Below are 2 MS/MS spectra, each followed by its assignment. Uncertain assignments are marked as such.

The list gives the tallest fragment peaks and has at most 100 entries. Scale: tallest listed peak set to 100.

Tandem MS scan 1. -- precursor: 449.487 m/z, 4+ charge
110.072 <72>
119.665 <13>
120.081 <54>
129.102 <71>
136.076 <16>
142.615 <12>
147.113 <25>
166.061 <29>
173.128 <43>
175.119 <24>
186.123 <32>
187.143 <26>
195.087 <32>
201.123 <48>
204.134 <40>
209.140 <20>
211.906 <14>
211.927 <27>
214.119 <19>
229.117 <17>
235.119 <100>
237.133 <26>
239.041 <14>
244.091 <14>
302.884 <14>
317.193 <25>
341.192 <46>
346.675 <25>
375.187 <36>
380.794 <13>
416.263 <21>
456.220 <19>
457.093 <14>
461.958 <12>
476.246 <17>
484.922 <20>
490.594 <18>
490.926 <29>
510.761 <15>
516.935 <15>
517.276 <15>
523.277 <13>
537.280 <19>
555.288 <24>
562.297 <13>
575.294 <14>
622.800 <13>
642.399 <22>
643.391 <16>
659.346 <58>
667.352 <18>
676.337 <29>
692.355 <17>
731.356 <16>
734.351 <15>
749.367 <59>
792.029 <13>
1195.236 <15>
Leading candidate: (fo)-SLPHVNVGTIGHVDHGK (medium)
Peak identities:
| m/z | ion |
|---|---|
| 110.072 | H immonium |
| 129.102 | y1-H2O |
| 147.113 | y1 |
| 186.123 | y2-H2O |
| 201.123 | a2 |
| 204.134 | y2 |
| 229.117 | b2 |
| 341.192 | y3 |
| 346.675 | y6 2+ |
| 375.187 | y7 2+ |
| 456.220 | y4 |
| 490.594 | y14 3+ |
| 490.926 | y14 3+ M+1 |
| 510.761 | y10 2+ |
| 537.280 | y5-H2O |
| 555.288 | y5 |
| 562.297 | b5 |
| 676.337 | b6 |
| 692.355 | y6 |
| 731.356 | y7-H2O |
| 749.367 | y7 |

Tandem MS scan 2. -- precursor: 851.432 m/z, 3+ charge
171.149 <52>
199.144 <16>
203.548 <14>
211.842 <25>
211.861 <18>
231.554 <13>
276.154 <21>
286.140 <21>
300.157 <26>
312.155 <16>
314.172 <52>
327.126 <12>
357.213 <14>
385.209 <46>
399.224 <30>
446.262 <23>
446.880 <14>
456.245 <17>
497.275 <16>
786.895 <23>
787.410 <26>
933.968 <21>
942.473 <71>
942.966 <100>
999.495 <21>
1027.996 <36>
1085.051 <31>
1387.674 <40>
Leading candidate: VVDALGNPVDGKGPLGNTETD(cam)AVEK (very low); alternatively VVDALGNPVDGKGPLGNTE(cam)TDAVEK (very low); alternatively VVDALGNPVDGK(cam)GPLGNTETDAVEK (very low)
Peak identities (top candidate):
| m/z | ion |
|---|---|
| 171.149 | a2 |
| 199.144 | b2 |
| 276.154 | y2 |
| 286.140 | int VDA |
| 300.157 | int DAL |
| 312.155 | int PVD |
| 314.172 | b3 |
| 357.213 | y3-H2O |
| 385.209 | b4 |
| 399.224 | int VDAL |
| 446.262 | y4 |
| 497.275 | int PVDGK |
| 786.895 | y15 2+ |
| 933.968 | y18-NH3 2+ |
| 942.473 | y18 2+ |
| 999.495 | y19 2+ |
| 1027.996 | y20 2+ |
| 1387.674 | y13 |

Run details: Protease for the digest: trypsin.